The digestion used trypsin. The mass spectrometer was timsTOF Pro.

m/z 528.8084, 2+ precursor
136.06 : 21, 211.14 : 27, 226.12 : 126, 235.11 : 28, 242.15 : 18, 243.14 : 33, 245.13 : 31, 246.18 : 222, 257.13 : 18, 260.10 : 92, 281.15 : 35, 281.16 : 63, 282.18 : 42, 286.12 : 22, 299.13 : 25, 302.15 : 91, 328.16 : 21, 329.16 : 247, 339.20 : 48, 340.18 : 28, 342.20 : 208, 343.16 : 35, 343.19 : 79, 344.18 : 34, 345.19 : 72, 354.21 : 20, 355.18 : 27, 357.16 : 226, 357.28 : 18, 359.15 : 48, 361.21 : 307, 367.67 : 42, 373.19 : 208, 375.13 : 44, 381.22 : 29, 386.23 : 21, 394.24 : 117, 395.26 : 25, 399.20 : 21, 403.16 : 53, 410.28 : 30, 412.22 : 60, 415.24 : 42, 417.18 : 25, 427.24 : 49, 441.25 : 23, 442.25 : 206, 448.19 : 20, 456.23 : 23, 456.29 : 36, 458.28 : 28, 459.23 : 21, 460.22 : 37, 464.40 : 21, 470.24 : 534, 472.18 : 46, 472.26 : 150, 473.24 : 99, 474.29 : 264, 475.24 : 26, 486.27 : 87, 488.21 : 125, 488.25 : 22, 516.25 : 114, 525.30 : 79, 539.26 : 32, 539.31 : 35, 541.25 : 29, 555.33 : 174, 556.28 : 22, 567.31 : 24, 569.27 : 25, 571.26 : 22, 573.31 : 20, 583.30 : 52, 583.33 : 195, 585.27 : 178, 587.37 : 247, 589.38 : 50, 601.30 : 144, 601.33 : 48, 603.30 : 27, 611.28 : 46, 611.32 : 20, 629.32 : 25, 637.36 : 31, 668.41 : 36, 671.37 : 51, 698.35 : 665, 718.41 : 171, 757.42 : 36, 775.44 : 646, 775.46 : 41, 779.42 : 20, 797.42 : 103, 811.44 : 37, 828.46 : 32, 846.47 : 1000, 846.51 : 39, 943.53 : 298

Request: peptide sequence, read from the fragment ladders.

The precursor has m/z 528.8084 and charge 2+, which gives a neutral mass of 1055.602 Da.

Start at 19.018 (water plus a proton) and follow the y series from the C-terminus:
y2 246.18: +227.16 = a gap that may be K + V (this step gives no order)
y3 361.21: +115.03 = D
y4 474.29: +113.08 = L/I
y5 587.37: +113.08 = L/I
y6 718.41: +131.04 = M
y7 775.44: +57.03 = G
y8 846.47: +71.03 = A
y9 943.53: +97.06 = P
MH+ minus the last y ion: 113.08 = L/I

b-ion ladder, read starting at the N-terminus, from a single proton (1.007):
b2 211.14: +210.13 = a gap that may be L/I + P (this step gives no order)
b3 282.18: +71.04 = A
b4 339.20: +57.02 = G
b5 470.24: +131.04 = M
b6 583.33: +113.09 = L/I
b8 811.44: +228.11 = a gap that may be D + L/I, or E + V, or M + P (this step gives no order)
Beyond the last b ion, up to the whole peptide (MH+, less water): 227.16 = a gap that may be K + V (this step gives no order)

What the steps support is LPAGMLLD{227.16}; they leave the rest open. I and L are not distinguished.

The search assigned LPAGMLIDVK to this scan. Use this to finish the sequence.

VK accounts for the 227.16 gap (calc. 227.163).
Its calculated mass is 1055.605 Da, and the precursor gives 1055.602.

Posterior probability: 99%
Identified fragments: y2 246.18; y3 361.21; y4 474.29; y5 587.37; y6 718.41; y7 775.44; y8 846.47; y9 943.53; y9 2+ 472.26; b2 211.14; b3 282.18; b4 339.20; b5 470.24; b6 583.33; b8 811.44; y3-H2O 343.19; y3-NH3 344.18; y7-H2O 757.42; y8-H2O 828.46; a5 442.25; a6 555.33; int PAG 226.12; int ML 245.13; int AGM 260.10; int GML 302.15; int LID 342.20; int PAGM 357.16; int AGML 373.19; int GMLI 415.24